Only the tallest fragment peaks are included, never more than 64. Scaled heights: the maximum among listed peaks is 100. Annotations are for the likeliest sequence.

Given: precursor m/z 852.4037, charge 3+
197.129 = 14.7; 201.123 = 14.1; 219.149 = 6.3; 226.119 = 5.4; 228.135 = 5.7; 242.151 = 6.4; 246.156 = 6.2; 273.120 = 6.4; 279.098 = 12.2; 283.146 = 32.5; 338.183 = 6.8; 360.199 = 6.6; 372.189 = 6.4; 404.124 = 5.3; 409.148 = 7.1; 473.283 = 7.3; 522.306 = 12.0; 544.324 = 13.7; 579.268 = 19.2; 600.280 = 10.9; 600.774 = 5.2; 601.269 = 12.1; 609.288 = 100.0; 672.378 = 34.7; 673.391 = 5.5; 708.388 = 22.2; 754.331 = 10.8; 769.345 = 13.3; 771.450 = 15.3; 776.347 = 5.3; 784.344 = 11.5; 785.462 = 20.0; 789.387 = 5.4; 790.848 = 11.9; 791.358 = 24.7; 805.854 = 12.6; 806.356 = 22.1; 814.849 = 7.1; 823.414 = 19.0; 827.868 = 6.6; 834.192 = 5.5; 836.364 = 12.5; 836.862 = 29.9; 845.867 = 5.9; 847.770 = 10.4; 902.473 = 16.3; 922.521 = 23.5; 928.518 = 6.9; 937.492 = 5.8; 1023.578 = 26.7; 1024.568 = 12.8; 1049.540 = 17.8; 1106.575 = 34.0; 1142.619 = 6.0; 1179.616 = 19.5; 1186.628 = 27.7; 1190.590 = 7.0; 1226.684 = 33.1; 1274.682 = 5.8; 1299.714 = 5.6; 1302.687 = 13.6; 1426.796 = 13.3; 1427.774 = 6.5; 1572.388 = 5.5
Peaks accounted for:
283.146: a2
473.283: y4
672.378: y6
785.462: y7
922.521: y8
1186.628: y10
1299.714: y11
1427.774: y12
Top candidate: FYDEQGLC[+57.0215]DQLYTHLAQALNR, 0.90
Calculated mass: 2554.1911 Da
Precursor mass error: -0.7 ppm
Intensity explained: 17%
Backbone bonds with an ion: 7 of 20
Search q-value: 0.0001
Measured neutral mass: 2554.189 Da

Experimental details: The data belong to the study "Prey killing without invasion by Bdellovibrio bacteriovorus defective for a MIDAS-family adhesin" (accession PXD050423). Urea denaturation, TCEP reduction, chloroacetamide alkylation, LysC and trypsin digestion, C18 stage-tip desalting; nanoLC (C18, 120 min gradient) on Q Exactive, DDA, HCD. Sample details: organism: Escherichia coli prey with Bdellovibrio bacteriovorus predator; strain: B. bacteriovorus HD100 Δbd0875 on E. coli S17-1; material: empty bdelloplasts enriched by Percoll gradient; genotype: predator deletion of bd0875 (MIDAS adhesin). Proteins were proteolysed with trypsin. Acquisition: HCD on Q Exactive.